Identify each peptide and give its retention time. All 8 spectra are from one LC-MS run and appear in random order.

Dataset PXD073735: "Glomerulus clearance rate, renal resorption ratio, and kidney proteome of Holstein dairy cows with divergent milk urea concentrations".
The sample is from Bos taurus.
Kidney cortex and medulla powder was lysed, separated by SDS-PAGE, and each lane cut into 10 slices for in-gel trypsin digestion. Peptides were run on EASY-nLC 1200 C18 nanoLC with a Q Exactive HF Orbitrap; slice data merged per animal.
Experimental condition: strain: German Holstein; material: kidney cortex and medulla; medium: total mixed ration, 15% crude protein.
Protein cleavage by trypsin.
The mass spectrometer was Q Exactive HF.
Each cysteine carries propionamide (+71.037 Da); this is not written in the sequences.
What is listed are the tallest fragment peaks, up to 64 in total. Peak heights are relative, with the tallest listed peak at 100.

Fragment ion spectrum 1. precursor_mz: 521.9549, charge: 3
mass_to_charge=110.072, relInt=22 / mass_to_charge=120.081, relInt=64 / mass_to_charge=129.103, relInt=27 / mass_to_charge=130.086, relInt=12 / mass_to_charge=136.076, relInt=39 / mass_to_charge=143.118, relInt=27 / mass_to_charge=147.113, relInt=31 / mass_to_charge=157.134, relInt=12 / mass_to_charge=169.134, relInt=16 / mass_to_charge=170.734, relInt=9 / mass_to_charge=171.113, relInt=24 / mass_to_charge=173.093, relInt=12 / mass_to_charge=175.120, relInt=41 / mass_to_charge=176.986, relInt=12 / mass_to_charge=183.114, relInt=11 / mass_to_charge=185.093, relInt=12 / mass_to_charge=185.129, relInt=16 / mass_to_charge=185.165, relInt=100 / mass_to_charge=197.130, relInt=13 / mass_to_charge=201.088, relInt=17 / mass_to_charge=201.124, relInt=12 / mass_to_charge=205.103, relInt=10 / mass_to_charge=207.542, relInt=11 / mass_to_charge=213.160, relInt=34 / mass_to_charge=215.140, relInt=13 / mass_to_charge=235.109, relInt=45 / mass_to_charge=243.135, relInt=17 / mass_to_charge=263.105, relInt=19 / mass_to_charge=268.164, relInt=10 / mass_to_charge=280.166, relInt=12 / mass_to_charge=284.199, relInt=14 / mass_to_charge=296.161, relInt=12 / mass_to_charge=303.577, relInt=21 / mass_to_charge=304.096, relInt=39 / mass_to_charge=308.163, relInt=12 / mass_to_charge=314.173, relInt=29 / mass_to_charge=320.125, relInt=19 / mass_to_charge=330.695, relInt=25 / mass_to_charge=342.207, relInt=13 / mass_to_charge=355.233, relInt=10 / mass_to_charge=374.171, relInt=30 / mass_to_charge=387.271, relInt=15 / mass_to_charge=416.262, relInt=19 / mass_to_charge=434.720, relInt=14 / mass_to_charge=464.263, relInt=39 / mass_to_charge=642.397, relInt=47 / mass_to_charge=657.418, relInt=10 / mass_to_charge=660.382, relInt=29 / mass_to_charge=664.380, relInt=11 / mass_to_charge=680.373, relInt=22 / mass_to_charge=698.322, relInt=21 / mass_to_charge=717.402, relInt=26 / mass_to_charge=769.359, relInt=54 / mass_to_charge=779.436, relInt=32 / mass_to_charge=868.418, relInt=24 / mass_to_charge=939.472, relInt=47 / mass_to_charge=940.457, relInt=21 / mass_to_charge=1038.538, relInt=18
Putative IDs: {"VLEALVAVAEEQHR": "near certain"}
What each peak is: 110.072 is immonium H, 175.120 is y1+, 185.165 is a2+, 213.160 is b2+, 284.199 is int. ALV, 296.161 is int. LEA-H2O, 314.173 is int. LEA, 342.207 is b3+, 355.233 is int. ALVA, 434.720 is y7++, 698.322 is y5+, 769.359 is y6+, 868.418 is y7+, 939.472 is y8+, 1038.538 is y9+
Recorded at 66.9 min

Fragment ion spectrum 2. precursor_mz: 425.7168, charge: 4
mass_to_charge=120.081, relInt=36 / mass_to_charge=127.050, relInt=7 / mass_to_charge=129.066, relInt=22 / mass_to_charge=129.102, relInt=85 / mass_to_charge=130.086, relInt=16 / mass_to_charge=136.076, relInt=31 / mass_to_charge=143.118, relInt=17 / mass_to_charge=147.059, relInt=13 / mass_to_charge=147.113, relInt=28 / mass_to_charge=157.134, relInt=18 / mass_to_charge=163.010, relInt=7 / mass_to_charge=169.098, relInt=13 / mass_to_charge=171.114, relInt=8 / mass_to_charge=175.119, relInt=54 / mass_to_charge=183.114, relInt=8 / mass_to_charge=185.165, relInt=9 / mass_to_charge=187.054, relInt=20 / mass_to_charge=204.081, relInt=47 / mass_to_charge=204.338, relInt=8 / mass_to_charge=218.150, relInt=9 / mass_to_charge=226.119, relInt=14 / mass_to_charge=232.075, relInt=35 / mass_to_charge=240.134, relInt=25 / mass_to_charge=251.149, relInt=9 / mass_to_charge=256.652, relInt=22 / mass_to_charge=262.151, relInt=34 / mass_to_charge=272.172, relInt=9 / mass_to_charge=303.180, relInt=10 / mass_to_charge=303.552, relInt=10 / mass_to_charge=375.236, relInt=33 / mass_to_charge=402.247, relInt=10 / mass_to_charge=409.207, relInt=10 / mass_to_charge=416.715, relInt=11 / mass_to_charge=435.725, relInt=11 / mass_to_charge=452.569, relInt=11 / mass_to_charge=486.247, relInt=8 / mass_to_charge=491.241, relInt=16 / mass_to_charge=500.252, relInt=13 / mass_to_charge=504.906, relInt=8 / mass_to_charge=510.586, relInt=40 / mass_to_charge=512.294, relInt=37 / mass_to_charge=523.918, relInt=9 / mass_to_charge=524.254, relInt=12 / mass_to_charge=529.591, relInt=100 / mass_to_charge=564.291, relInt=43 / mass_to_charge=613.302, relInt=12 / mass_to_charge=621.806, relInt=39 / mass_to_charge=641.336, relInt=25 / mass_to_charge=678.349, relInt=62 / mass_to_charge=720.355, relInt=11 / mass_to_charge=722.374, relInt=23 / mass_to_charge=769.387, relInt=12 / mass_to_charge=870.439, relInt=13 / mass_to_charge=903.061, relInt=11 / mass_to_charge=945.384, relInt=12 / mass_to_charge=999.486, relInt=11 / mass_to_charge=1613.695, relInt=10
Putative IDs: {"LGCLDKETQEHLSR": "near certain"}
What each peak is: 143.118 is a2+, 171.114 is b2+, 175.119 is y1+, 204.081 is int. GC-CO, 232.075 is int. GC, 251.149 is int. HL, 256.652 is y4++, 262.151 is y2+, 375.236 is y3+, 435.725 is y7++, 452.569 is y11+++, 491.241 is y8-H2O++, 500.252 is y8++, 510.586 is y12+++, 512.294 is y4+, 529.591 is y13+++, 564.291 is y9++, 621.806 is y10++, 641.336 is y5+, 678.349 is y11++, 769.387 is y6+, 870.439 is y7+, 999.486 is y8+
Recorded at 32.3 min

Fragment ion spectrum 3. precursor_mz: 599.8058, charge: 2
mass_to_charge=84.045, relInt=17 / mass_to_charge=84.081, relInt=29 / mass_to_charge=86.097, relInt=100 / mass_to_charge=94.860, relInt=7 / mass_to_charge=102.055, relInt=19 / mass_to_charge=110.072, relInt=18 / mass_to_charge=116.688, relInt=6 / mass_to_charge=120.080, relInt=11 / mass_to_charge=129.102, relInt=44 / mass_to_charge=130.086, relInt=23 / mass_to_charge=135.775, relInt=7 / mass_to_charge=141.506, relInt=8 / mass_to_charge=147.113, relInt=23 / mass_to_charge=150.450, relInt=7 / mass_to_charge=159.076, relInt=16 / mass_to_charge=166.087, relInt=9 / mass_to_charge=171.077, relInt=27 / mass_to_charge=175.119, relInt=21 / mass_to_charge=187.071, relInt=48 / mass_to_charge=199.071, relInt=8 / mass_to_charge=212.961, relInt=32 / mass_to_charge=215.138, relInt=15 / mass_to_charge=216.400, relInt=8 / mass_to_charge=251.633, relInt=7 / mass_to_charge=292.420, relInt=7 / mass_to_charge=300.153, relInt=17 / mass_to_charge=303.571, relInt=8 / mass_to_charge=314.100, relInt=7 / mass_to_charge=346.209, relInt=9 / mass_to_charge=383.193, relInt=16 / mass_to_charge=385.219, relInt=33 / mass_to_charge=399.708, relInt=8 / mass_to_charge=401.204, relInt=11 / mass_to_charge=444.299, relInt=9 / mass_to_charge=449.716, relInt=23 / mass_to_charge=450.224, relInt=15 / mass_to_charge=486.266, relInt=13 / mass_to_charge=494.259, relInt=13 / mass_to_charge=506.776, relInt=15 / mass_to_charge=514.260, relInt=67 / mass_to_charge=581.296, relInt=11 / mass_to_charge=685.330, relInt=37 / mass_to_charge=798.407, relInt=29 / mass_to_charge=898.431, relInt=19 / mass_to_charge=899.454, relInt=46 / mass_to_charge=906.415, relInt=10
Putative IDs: {"DALTLSHDAQK": "near certain"}
What each peak is: 84.045 is immonium Q-NH3, 84.081 is immonium K-NH3, 86.097 is immonium L/I, 110.072 is immonium H, 129.102 is y1-H2O+, 130.086 is y1-NH3+, 147.113 is y1+, 159.076 is a2+, 187.071 is b2+, 215.138 is int. LT, 300.153 is b3+, 346.209 is y3+, 383.193 is b4-H2O+, 399.708 is y7++, 401.204 is b4+, 450.224 is y8++, 506.776 is y9++, 685.330 is y6+, 798.407 is y7+, 899.454 is y8+, 906.415 is b9-H2O+
Recorded at 26.4 min

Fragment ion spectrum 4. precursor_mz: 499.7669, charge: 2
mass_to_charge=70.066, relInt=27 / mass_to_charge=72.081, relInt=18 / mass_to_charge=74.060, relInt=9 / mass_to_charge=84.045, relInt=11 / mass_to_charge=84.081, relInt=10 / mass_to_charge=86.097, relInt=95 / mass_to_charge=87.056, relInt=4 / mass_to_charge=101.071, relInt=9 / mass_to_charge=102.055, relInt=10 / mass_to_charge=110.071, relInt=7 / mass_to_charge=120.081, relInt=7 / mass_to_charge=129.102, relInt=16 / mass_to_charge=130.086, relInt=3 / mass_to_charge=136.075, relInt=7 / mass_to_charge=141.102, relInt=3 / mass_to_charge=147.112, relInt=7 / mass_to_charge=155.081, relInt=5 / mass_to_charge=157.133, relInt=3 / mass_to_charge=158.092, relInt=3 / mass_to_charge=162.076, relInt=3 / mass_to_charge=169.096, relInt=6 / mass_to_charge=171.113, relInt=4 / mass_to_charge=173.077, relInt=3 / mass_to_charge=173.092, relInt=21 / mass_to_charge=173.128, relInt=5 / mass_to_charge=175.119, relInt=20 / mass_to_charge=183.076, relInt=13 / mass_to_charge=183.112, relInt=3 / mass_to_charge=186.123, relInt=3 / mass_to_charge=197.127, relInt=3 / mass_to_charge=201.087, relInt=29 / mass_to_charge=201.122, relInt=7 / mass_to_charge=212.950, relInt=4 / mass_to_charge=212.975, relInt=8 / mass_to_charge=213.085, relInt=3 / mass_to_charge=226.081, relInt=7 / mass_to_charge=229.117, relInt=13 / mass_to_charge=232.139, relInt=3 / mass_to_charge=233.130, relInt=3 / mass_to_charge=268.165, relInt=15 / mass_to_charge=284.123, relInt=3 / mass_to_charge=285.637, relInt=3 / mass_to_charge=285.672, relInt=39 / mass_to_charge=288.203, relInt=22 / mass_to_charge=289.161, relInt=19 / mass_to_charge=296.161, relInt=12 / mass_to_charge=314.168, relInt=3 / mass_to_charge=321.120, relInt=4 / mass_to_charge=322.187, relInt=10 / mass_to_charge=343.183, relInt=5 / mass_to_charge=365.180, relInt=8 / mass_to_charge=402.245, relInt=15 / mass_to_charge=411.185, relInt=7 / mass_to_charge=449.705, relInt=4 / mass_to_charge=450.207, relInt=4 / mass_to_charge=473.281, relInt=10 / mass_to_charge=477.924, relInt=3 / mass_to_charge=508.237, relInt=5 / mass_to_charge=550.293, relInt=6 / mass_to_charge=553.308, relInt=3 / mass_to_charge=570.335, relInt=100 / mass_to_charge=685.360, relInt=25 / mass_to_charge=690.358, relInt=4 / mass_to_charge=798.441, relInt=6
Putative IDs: {"EAIDPALGGR": "near certain"}
What each peak is: 70.066 is immonium P, 84.045 is immonium E-H2O, 86.097 is immonium L/I, 102.055 is a1+, 141.102 is int. PA-CO, 158.092 is y1-NH3+, 169.096 is int. PA, 171.113 is int. LG, 173.092 is a2+, 175.119 is y1+, 183.076 is b2-H2O+, 201.087 is b2+, 201.122 is int. ID-CO, 213.085 is int. DP, 229.117 is int. ID, 232.139 is y2+, 284.123 is int. DPA, 285.672 is y6++, 289.161 is y3+, 296.161 is b3-H2O+, 314.168 is b3+, 343.183 is y7++, 402.245 is y4+, 411.185 is b4-H2O+, 473.281 is y5+, 508.237 is b5-H2O+, 553.308 is y6-NH3+, 570.335 is y6+, 685.360 is y7+, 798.441 is y8+
Recorded at 36.3 min

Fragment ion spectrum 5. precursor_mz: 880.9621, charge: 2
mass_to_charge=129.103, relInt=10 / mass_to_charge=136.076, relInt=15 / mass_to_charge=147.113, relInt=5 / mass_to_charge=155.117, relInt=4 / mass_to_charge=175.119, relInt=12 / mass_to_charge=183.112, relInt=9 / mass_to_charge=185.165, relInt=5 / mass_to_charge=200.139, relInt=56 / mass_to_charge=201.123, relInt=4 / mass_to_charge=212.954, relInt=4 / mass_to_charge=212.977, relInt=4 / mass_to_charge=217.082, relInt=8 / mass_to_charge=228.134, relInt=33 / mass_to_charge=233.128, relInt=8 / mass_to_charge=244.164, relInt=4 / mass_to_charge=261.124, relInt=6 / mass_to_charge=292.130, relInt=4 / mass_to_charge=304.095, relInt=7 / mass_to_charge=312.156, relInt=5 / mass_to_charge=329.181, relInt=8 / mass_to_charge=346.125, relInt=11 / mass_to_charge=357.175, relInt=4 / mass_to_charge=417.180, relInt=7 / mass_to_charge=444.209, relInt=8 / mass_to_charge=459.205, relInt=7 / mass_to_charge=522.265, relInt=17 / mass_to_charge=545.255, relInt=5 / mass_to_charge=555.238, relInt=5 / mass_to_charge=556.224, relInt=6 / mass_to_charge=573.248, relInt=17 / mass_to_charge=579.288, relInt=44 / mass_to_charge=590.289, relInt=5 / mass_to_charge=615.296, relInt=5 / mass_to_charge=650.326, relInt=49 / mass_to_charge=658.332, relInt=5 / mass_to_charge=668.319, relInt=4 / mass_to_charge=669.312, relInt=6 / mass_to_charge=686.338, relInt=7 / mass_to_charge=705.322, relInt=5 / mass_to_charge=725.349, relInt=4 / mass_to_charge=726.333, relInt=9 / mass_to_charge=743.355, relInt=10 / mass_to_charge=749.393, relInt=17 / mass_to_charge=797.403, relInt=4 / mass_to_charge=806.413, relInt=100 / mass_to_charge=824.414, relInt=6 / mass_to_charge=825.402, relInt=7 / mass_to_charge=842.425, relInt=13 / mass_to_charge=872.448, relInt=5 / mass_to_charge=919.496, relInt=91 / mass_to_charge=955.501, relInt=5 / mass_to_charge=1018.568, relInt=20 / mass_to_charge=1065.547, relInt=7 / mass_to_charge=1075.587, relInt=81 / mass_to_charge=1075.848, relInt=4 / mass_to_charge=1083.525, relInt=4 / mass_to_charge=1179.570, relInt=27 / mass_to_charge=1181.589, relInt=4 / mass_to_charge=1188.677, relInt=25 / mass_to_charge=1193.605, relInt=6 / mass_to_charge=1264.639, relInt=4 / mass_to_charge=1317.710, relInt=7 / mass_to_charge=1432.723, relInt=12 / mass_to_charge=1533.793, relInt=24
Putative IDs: {"NITDELGVLGVAGPYSR": "near certain"}
What each peak is: 136.076 is immonium Y, 175.119 is y1+, 200.139 is a2+, 217.082 is int. TD, 228.134 is b2+, 233.128 is int. PY-CO, 261.124 is int. PY, 312.156 is b3-NH3+, 329.181 is b3+, 346.125 is int. TDE, 444.209 is b4+, 459.205 is int. ITDE, 522.265 is y4+, 545.255 is a5+, 555.238 is b5-H2O+, 556.224 is b5-NH3+, 573.248 is b5+, 579.288 is y5+, 650.326 is y6+, 668.319 is b6-H2O+, 669.312 is b6-NH3+, 686.338 is b6+, 725.349 is b7-H2O+, 726.333 is b7-NH3+, 743.355 is b7+, 749.393 is y7+, 806.413 is y8+, 824.414 is b8-H2O+, 825.402 is b8-NH3+, 842.425 is b8+, 872.448 is precursor-NH3++, 919.496 is y9+, 955.501 is b9+, 1018.568 is y10+, 1075.587 is y11+, 1188.677 is y12+, 1317.710 is y13+, 1533.793 is y15+
Recorded at 79.7 min

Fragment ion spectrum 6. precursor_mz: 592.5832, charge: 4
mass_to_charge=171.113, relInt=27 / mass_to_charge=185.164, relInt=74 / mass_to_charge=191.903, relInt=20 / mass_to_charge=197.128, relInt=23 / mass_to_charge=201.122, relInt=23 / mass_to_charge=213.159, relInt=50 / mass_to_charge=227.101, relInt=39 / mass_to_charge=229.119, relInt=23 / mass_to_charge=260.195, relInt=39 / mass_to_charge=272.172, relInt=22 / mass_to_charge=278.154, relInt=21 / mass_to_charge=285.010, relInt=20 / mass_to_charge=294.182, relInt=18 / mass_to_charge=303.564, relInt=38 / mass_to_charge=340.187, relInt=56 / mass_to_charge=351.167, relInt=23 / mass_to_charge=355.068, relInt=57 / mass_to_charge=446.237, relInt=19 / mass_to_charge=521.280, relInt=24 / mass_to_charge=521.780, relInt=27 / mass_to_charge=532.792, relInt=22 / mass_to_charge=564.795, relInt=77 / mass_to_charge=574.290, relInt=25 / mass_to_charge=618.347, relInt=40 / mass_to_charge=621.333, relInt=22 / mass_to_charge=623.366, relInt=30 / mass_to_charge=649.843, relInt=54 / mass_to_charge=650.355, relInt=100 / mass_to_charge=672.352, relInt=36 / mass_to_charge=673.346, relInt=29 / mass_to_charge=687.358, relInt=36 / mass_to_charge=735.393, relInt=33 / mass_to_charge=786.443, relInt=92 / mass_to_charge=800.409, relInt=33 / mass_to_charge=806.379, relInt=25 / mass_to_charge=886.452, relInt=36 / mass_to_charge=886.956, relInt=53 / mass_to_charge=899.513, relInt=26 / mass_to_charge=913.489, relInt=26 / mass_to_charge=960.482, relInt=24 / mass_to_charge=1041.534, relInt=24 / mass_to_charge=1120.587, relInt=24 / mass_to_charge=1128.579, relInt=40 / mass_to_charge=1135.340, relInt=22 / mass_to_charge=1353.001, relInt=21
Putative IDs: {"IVAPELYIAVGISGAIQHLAGM[Oxidation]K": "near certain"}
What each peak is: 185.164 is a2+, 213.159 is b2+, 340.187 is int. PEL, 351.167 is y3+, 521.280 is y10++, 521.780 is y20++++, 532.792 is y11-CH4SO++, 564.795 is y11++, 621.333 is y12++, 623.366 is b6+, 649.843 is y13++, 672.352 is y6+, 786.443 is b7+, 800.409 is y7+, 899.513 is b8+, 913.489 is y8+, 1041.534 is y10+, 1128.579 is y11+
Recorded at 87.2 min

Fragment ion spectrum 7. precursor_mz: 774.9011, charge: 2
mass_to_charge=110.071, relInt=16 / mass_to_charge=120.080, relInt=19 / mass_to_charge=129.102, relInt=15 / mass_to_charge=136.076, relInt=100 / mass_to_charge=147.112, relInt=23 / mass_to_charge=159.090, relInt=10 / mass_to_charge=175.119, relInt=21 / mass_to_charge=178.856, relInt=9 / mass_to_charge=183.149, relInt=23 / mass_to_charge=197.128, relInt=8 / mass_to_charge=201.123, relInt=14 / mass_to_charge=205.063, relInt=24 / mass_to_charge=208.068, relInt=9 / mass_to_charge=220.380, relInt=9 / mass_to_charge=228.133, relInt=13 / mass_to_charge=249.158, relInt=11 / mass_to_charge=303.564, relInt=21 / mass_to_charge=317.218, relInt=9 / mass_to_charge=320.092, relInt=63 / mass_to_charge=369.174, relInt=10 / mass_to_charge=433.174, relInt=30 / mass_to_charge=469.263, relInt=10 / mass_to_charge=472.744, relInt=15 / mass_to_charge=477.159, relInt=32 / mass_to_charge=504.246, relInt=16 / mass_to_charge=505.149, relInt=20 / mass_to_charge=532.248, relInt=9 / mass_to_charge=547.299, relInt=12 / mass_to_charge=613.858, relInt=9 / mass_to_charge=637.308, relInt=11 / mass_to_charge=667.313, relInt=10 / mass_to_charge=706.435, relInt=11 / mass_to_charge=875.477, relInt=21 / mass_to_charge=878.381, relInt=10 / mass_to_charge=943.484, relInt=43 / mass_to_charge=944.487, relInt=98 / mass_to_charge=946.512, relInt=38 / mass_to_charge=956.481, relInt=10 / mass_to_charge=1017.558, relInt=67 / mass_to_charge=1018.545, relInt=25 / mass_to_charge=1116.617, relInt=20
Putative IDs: {"M[Oxidation]GDLVAAASAVTEAVK": "near certain"}
What each peak is: 129.102 is y1-H2O+, 147.112 is y1+, 205.063 is b2+, 317.218 is y3+, 320.092 is b3+, 369.174 is b4-CH4SO+, 433.174 is b4+, 504.246 is a5+, 532.248 is b5+, 547.299 is y5+, 875.477 is y9+, 946.512 is y10+, 1017.558 is y11+, 1116.617 is y12+
Recorded at 67.2 min

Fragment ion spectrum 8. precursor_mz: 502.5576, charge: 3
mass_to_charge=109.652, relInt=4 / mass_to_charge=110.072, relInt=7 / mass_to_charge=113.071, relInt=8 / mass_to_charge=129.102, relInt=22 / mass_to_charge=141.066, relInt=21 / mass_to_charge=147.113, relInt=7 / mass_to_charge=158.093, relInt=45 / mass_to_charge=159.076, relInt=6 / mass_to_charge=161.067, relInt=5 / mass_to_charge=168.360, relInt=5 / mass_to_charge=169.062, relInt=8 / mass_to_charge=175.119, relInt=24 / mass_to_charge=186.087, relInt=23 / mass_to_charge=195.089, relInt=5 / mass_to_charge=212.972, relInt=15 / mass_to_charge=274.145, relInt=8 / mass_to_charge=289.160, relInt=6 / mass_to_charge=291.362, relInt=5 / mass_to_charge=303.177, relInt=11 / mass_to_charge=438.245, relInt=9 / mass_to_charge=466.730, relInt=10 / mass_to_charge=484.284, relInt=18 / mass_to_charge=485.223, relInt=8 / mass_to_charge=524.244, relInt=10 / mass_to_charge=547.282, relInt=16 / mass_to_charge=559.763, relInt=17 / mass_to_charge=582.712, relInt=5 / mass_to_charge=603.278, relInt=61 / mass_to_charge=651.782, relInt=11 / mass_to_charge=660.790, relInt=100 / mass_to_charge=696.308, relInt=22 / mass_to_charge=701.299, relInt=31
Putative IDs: {"NADSADRDNPSTSR": "near certain"}
What each peak is: 141.066 is int. SA-H2O, 158.093 is a2+, 159.076 is int. SA, 169.062 is b2-NH3+, 175.119 is y1+, 186.087 is b2+, 274.145 is y5++, 466.730 is y8++, 524.244 is y9++, 547.282 is y5+, 559.763 is y10++, 603.278 is y11++, 651.782 is y12-H2O++, 660.790 is y12++, 696.308 is y13++
Recorded at 9.1 min